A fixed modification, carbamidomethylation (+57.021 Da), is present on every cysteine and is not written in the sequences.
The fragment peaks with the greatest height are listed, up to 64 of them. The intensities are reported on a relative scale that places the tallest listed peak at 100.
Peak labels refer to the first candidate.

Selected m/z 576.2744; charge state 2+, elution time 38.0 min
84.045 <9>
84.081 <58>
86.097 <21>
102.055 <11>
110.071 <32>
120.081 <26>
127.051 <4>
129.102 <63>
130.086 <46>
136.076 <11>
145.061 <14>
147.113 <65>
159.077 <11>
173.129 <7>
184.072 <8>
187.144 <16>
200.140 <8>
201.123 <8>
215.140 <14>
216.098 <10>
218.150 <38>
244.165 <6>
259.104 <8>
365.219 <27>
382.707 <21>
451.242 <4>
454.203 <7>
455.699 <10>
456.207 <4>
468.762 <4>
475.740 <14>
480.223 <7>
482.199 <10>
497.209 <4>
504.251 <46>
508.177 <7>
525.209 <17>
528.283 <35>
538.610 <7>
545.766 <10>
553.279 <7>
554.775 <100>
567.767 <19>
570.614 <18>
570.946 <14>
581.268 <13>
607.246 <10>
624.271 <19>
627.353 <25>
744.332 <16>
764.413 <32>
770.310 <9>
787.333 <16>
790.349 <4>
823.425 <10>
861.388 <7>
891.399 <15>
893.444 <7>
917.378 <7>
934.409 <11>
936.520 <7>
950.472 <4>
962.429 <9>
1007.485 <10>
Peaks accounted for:
147.113  y1 +K
218.150  y2 +A
365.219  y3 +F
528.283  y4 +Y
627.353  y5 +V
764.413  y6 +H
382.707  y6++
893.444  y7 +E
950.472  y8 +G
475.740  y8++
1007.485  y9 +G
504.251  y9++
145.061  b1 +(carb)-T
259.104  b3 +GG
525.209  b5 +EH
624.271  b6 +V
787.333  b7 +Y
934.409  b8 +F
129.102  y1-H2O
130.086  y1-NH3
200.140  y2-H2O
201.123  y2-NH3
184.072  b2-H2O
497.209  a5
567.767  precursor-NH3++
84.045  imm(E-H2O)
84.081  imm(K-NH3)
102.055  imm(E)
110.071  imm(H)
120.081  imm(F)
136.076  imm(Y)
Hits:
1) (carb)-TGGEHVYFAK	90%
Precursor mass error: -5.6 ppm; Observed mass: 1150.534 Da; Residues the ladder does not order: none

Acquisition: The sample under study is from Homo sapiens. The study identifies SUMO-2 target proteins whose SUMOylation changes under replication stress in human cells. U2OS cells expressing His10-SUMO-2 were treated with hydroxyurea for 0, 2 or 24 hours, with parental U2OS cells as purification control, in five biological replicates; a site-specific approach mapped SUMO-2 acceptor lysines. Sample details: strain: U2OS; treatment: hydroxyurea; time: 2 h; extract: His10-SUMO-2 conjugate purification (denaturing). Proteins were cut into peptides with trypsin. How were the ions fragmented? By HCD.